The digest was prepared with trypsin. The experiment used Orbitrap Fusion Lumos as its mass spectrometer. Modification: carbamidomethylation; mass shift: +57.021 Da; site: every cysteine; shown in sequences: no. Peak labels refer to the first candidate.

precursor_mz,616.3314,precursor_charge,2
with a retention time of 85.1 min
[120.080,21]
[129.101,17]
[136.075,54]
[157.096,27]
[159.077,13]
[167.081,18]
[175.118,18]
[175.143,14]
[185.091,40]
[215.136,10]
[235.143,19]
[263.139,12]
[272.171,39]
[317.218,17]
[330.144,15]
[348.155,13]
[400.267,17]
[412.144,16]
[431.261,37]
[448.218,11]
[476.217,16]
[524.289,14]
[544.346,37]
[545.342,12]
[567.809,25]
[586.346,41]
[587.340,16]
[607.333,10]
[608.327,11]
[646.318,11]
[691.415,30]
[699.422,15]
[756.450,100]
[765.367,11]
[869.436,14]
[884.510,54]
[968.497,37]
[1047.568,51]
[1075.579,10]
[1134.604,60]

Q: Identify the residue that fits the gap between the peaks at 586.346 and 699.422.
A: It works out to 113.076, which fits leucine or isoleucine (L/I) (residue mass 113.084).

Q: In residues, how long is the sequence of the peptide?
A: A total of 10 residues.

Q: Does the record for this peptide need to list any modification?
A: No, none.

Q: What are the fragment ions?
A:
  175.12 y(1) +R
  272.17 y(2) +P
  400.27 y(3) +K
  586.35 y(4) +W
  699.42 y(5) +I
  756.45 y(6) +G
  884.51 y(7) +Q
  1047.57 y(8) +Y
  524.29 y(8)^2
  1134.60 y(9) +S
  567.81 y(9)^2
  185.09 b(2) +PS
  348.16 b(3) +Y
  476.22 b(4) +Q
  646.32 b(6) +GI
  167.08 b(2)-18
  330.14 b(3)-18
  157.10 a(2)
  448.22 a(4)
  607.33 p-18^2
  136.08 immonium Y

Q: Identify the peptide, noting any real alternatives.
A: PSYQGIWKPR
Confidence: 0.99

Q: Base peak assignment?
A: The peak at m/z 756.450 is y(6): the last 6 residues (GIWKPR), charge 1+.

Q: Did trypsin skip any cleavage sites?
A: Zero missed sites.

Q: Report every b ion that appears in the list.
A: b2, b3, b4 and b6.